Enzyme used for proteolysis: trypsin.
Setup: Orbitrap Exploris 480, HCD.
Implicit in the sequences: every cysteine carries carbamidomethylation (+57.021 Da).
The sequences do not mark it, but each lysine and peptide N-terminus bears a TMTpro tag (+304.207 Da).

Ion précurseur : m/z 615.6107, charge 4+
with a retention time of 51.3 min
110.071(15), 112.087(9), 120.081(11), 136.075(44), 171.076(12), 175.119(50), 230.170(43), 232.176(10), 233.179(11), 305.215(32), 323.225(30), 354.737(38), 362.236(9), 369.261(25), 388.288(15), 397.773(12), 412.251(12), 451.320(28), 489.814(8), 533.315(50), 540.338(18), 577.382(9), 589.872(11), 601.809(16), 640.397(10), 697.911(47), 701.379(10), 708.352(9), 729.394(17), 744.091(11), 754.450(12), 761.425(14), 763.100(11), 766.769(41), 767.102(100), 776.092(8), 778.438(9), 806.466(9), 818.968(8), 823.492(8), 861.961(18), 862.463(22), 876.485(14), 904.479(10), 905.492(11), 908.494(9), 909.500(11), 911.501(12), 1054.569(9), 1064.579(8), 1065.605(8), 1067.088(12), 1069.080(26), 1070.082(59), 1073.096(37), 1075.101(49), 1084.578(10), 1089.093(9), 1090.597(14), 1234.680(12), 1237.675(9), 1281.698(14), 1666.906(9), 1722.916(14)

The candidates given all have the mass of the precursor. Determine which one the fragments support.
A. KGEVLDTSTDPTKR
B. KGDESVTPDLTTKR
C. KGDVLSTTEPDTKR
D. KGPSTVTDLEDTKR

The answer is D, KGPSTVTDLEDTKR.

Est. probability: 99%
Peak identities: {"y1": 175.119, "y3(2+)": 354.737, "y4": 823.492, "y4(2+)": 412.251, "y6(2+)": 533.315, "y8": 1281.698, "y13": 1722.916, "y13(2+)": 861.961, "b1(2+)": 369.261, "b2(2+)": 397.773, "b4(2+)": 489.814, "b5(2+)": 540.338, "b6(2+)": 589.872, "b7(2+)": 640.397, "b8(2+)": 697.911, "b9(2+)": 754.450, "b10(2+)": 818.968, "b11(2+)": 876.485, "y4-17": 806.466, "imm(R-17)": 112.087, "cleaved tag": 305.215, "y13(2+) isotope": 862.463}